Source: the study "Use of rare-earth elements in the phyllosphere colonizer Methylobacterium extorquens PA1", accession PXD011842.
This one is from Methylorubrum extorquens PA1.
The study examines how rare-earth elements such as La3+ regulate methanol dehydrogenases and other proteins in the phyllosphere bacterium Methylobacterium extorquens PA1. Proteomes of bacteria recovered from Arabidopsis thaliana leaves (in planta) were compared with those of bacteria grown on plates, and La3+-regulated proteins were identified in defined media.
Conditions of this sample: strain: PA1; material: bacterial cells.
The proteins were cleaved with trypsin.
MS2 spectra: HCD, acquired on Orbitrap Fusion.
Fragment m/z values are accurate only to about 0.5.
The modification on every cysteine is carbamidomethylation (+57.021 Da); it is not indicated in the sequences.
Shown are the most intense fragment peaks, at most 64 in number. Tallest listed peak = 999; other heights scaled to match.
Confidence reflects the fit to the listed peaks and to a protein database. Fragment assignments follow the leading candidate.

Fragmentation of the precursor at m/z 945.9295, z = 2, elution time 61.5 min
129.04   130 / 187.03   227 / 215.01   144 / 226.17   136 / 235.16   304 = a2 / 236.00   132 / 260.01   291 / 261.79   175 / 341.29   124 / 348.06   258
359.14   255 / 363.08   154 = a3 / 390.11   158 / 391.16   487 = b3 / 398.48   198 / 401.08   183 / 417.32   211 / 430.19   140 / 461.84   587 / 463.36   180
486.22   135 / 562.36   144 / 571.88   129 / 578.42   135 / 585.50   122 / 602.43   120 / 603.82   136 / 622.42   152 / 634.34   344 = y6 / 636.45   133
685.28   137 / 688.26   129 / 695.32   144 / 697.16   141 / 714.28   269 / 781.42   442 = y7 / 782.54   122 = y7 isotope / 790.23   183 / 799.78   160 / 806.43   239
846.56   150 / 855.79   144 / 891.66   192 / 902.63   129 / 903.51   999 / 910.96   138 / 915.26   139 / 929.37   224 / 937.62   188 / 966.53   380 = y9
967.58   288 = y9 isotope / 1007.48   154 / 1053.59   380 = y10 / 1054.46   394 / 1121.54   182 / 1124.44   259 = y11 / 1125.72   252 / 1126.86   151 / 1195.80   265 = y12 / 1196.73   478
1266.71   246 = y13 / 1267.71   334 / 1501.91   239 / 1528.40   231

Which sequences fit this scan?
MMQSFAAASGQFGDSVTR
Confidence: 99%

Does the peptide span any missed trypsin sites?
No missed cleavages.